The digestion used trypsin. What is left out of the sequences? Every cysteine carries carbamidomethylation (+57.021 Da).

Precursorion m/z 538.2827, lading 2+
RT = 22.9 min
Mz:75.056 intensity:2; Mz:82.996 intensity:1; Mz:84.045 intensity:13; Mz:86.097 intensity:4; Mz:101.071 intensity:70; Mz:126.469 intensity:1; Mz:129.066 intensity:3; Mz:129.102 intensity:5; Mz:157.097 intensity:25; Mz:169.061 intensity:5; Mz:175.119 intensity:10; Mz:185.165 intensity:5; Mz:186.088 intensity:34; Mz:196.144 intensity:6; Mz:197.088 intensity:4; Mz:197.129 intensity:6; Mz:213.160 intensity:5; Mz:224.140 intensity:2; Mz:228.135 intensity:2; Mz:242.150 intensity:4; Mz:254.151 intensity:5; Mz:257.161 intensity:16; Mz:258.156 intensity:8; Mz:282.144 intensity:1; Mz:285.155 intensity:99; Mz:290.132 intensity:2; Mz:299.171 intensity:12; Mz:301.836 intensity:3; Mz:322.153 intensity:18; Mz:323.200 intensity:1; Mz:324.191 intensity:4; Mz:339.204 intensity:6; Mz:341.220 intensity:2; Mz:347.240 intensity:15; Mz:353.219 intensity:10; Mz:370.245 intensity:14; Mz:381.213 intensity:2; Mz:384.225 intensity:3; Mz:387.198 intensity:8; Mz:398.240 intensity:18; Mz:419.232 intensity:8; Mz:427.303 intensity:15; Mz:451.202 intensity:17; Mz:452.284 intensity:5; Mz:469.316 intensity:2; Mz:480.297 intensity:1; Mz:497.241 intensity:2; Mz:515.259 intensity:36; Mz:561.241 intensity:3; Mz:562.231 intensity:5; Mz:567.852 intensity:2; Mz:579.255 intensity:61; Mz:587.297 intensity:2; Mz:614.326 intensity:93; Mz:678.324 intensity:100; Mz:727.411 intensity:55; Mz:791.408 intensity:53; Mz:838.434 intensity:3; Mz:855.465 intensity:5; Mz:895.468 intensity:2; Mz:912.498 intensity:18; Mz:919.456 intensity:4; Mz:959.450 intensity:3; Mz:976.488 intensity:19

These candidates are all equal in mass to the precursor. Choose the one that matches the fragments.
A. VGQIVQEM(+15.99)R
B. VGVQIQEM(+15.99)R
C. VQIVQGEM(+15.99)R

Candidate A.

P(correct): 99%
Peak assignments:
84.045  Imm-E-H2O
86.097  Imm-L/I
101.071  Imm-Q
129.102  a2
157.097  b2
175.119  y1
185.165  internal IV-CO
186.088  internal GQ
213.160  internal IV
228.135  internal VQ
242.150  internal QI
257.161  a3
258.156  y2-CH4SO
285.155  b3
290.132  y4++
299.171  internal GQI
322.153  y2
341.220  internal QIV
370.245  a4
381.213  b4-NH3
387.198  y6-H2O++
398.240  b4
451.202  y3
515.259  y4-CH4SO
561.241  y4-H2O
562.231  y4-NH3
579.255  y4
614.326  y5-CH4SO
678.324  y5
727.411  y6-CH4SO
791.408  y6
855.465  y7-CH4SO
976.488  y8